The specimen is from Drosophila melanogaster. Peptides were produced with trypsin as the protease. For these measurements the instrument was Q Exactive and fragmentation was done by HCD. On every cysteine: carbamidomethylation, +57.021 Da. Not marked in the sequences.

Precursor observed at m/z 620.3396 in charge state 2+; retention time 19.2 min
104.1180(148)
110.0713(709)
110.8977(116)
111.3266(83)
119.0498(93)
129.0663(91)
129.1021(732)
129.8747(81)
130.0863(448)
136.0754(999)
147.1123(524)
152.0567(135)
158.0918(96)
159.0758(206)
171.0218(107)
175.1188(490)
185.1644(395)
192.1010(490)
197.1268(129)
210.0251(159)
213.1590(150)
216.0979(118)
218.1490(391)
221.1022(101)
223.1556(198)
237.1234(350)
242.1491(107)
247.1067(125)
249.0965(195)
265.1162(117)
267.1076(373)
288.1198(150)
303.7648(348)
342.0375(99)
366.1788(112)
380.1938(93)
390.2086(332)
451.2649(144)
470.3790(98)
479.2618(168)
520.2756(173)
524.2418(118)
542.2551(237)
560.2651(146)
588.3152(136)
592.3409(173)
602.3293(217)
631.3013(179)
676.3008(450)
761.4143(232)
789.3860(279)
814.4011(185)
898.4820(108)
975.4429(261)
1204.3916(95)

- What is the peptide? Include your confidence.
  LVEHIQGSSAAK
Probability: 0.99
Next best: none close

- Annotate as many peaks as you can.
  imm. H (110.07) | y1-H2O (129.10) | y1-NH3 (130.09) | y1 (147.11) | a2 (185.16) | b2 (213.16) | y2 (218.15) | int. VEH (366.18) | int. EHI (380.19) | a4 (451.26) | b4 (479.26) | y6 (520.28) | b5 (592.34) | y7-NH3 (631.30) | y8 (761.41) | y9 (898.48)